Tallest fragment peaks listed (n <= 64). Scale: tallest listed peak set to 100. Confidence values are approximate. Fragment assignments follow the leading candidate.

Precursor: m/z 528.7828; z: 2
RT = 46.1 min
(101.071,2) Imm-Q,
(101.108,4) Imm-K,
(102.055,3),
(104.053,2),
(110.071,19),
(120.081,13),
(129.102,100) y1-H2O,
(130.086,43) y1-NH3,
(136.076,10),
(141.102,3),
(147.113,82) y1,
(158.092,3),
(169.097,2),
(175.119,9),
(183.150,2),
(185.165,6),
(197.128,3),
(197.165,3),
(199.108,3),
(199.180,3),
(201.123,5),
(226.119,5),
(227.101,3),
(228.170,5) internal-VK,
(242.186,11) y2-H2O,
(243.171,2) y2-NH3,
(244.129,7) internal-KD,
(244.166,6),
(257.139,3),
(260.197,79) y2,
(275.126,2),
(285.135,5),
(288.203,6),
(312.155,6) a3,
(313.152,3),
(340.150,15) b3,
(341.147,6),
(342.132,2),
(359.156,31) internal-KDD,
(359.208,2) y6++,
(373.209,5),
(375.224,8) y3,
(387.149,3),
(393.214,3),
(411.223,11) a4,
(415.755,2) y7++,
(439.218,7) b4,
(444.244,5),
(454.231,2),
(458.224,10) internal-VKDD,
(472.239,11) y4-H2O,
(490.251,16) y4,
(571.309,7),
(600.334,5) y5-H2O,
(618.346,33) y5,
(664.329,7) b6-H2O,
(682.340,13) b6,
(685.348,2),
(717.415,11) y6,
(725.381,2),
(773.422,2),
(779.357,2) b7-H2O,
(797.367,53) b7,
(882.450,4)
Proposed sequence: [Gln->pyro-Glu]-QDLVKDDIK
P(correct): 99%
Mods: cyclisation to pyroglutamate on the N-terminus | Formula: C46H77N11O17 | Calculated monoisotopic mass: 1055.5499 Da | Intensity explained: 78% | Neutral mass: 1055.551 Da

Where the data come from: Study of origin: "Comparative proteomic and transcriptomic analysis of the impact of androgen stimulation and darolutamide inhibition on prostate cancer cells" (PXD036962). The origin of the sample is Homo sapiens. Sample conditions: strain: VCaP; material: prostate cancer cell line. Proteolysis: trypsin. Data were collected with HCD fragmentation on Q Exactive Plus.